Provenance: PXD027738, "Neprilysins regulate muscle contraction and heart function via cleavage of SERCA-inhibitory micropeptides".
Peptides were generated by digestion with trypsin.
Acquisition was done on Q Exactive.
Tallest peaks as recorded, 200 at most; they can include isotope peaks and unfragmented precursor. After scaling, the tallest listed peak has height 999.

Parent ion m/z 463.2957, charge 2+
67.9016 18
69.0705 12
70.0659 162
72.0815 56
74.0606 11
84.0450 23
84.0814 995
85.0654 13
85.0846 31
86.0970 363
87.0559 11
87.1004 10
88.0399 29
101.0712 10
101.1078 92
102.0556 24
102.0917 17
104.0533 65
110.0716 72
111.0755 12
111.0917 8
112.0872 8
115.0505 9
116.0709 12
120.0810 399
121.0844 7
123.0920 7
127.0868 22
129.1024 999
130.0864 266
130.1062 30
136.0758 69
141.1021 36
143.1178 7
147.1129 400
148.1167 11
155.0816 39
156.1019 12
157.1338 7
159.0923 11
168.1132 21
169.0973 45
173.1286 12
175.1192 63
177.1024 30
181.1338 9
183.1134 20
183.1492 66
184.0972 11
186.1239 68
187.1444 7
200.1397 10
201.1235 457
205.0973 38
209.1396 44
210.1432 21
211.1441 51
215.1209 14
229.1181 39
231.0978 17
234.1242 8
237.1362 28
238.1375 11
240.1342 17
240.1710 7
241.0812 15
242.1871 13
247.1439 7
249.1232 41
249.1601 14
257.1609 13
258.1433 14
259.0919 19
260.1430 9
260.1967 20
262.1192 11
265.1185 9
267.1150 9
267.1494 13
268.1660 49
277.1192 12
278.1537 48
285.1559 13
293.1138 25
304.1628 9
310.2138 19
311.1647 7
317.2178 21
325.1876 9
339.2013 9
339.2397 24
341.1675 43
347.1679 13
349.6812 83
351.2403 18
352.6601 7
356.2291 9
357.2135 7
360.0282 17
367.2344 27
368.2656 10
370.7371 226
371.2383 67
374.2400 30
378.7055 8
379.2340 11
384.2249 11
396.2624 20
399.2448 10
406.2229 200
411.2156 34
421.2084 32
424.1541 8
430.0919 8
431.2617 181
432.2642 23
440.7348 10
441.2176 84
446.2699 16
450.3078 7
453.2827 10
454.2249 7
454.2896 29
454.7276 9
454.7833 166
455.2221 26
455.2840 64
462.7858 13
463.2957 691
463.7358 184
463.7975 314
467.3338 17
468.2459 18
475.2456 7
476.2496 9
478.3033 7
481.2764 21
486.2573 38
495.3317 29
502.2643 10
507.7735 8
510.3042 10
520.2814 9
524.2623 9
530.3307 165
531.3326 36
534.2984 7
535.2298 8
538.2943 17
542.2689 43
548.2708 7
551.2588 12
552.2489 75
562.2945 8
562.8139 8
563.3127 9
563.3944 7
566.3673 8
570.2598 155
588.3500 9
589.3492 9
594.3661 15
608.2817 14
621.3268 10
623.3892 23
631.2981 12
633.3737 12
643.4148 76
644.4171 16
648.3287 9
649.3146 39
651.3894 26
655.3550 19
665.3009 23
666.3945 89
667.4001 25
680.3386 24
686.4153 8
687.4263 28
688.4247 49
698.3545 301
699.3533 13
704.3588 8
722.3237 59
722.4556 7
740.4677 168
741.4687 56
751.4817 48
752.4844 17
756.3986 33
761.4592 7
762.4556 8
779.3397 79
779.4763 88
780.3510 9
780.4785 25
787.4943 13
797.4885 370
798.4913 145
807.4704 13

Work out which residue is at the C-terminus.
It is lysine (K).

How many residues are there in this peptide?
A total of 10 residues.

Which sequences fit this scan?
* KGPLVGGGIK - 99%

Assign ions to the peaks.
  70.0659 P immonium
  72.0815 V immonium
  84.0814 K-NH3 immonium
  85.0846 K-NH3 immonium isotope
  86.0970 L/I immonium
  87.1004 L/I immonium isotope
  101.1078 a1
  129.1024 y1-H2O
  130.0864 y1-NH3
  130.1062 y1-H2O isotope
  147.1129 y1
  148.1167 y1 isotope
  168.1132 b2-H2O
  169.0973 b2-NH3
  186.1239 b2
  242.1871 y2-H2O
  260.1967 y2
  268.1660 b6-NH3++
  285.1559 GGGI internal
  310.2138 PLV internal
  317.2178 y3
  325.1876 b8-NH3++
  356.2291 y4-H2O
  357.2135 y4-NH3
  367.2344 GPLV internal
  368.2656 a4
  370.7371 y8++
  371.2383 y8++ isotope
  374.2400 y4
  379.2340 b4-NH3
  396.2624 b4
  399.2448 y9++
  431.2617 y5
  432.2642 y5 isotope
  454.2896 parent-H2O++
  454.7833 parent-NH3++
  455.2840 parent-NH3++ isotope
  463.2957 parent++
  463.7975 parent++ isotope
  467.3338 a5
  478.3033 b5-NH3
  481.2764 PLVGGG internal
  495.3317 b5
  530.3307 y6
  531.3326 y6 isotope
  643.4148 y7
  644.4171 y7 isotope
  666.3945 b8
  667.4001 b8 isotope
  740.4677 y8
  741.4687 y8 isotope
  751.4817 a9
  752.4844 a9 isotope
  762.4556 b9-NH3
  779.4763 b9
  780.4785 b9 isotope
  797.4885 y9
  798.4913 y9 isotope